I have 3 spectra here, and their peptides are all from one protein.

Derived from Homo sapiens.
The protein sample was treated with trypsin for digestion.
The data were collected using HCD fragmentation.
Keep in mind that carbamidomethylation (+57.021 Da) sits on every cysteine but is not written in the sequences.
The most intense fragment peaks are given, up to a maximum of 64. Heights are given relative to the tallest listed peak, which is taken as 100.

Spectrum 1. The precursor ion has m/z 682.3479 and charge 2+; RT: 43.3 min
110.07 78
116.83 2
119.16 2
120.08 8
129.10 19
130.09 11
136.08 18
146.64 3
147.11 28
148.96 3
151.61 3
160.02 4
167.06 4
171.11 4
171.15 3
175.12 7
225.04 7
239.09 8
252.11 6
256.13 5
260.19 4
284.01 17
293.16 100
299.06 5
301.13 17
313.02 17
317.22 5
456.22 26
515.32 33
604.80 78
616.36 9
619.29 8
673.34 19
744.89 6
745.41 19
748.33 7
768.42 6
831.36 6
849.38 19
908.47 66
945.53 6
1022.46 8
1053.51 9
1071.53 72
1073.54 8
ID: [Acetyl]-LHYYETPTGIK
Probability correct: 99%
Peak annotations:
imm H 110.07
y1-H2O 129.10
y1-NH3 130.09
imm Y 136.08
y1 147.11
int GI 171.11
int PTG 256.13
y2 260.19
b2 293.16
int HY 301.13
y3 317.22
b3 456.22
y5 515.32
y10 2+ 604.80
y6 616.36
b4 619.29
precursor-H2O 2+ 673.34
y7 745.41
b5 748.33
b6-H2O 831.36
b6 849.38
y8 908.47
y9-H2O 1053.51
y9 1071.53

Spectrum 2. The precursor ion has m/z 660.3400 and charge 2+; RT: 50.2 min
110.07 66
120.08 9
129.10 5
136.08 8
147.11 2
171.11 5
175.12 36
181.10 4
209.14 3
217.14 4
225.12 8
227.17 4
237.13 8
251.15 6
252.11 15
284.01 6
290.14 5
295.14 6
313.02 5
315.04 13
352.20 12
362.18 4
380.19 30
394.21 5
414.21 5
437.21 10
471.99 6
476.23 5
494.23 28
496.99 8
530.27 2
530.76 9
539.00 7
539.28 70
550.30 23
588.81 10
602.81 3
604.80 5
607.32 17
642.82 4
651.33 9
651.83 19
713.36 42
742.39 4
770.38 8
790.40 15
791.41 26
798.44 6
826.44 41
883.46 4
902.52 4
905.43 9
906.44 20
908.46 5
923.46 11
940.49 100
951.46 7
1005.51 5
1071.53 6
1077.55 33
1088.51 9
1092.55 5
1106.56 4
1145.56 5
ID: [Acetyl]-TVHNLYLFDR
Probability correct: 99%
Peak annotations:
imm H 110.07
imm F 120.08
imm Y 136.08
y1 175.12
int VH-CO 209.14
b2-H2O 225.12
int VH 237.13
int HN 252.11
y2 290.14
a3 352.20
b3-H2O 362.18
b3 380.19
y3 437.21
b4-H2O 476.23
b4 494.23
y8-H2O 2+ 530.27
y8-NH3 2+ 530.76
y8 2+ 539.28
y4 550.30
y9 2+ 588.81
b5 607.32
precursor-H2O 2+ 651.33
precursor-NH3 2+ 651.83
y5 713.36
a6 742.39
b6 770.38
y6 826.44
b7 883.46
y7-NH3 923.46
y7 940.49
y8 1077.55
b9 1145.56

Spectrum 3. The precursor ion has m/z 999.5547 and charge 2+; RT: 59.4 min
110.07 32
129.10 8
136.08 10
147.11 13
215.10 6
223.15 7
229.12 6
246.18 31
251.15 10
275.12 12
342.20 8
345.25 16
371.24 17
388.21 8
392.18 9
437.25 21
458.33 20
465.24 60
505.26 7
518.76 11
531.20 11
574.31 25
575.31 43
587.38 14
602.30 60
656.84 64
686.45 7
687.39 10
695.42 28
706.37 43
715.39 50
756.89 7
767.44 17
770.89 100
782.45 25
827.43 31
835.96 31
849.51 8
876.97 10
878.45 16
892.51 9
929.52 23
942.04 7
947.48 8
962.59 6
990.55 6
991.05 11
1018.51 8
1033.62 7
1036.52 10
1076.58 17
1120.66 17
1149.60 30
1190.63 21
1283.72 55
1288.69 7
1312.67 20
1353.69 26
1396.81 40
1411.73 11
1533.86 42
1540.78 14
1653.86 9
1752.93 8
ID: DVLHHIYSALYVELVVK
Probability correct: 99%
Peak annotations:
imm H 110.07
y1-H2O 129.10
imm Y 136.08
y1 147.11
b2 215.10
int LH-CO 223.15
int VE 229.12
y2 246.18
int LH 251.15
int HH 275.12
int VEL 342.20
y3 345.25
int LHH 388.21
int YVE 392.18
a4 437.25
y4 458.33
b4 465.24
int LYVE 505.26
b9 2+ 518.76
a5 574.31
b10 2+ 575.31
y5 587.38
b5 602.30
b11 2+ 656.84
y6 686.45
a6 687.39
b12 2+ 706.37
b6 715.39
y13 2+ 767.44
b13 2+ 770.89
b14 2+ 827.43
y14 2+ 835.96
y7 849.51
b15 2+ 876.97
b7 878.45
y15 2+ 892.51
y16 2+ 942.04
y8 962.59
precursor-H2O 2+ 990.55
precursor-NH3 2+ 991.05
b9-H2O 1018.51
y9 1033.62
b9 1036.52
y10 1120.66
b10 1149.60
y11 1283.72
b11 1312.67
y12 1396.81
b12 1411.73
y13 1533.86
b13 1540.78
b14 1653.86
b15 1752.93

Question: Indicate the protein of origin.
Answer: Trafficking protein particle complex subunit 1 (TRAPPC1, Q9Y5R8).

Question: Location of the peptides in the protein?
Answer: TVHNLYLFDR (2-11), LHYYETPTGIK (71-81), DVLHHIYSALYVELVVK (95-111).

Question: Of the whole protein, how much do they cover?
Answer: covered=38; length=145 residues; coverage=26%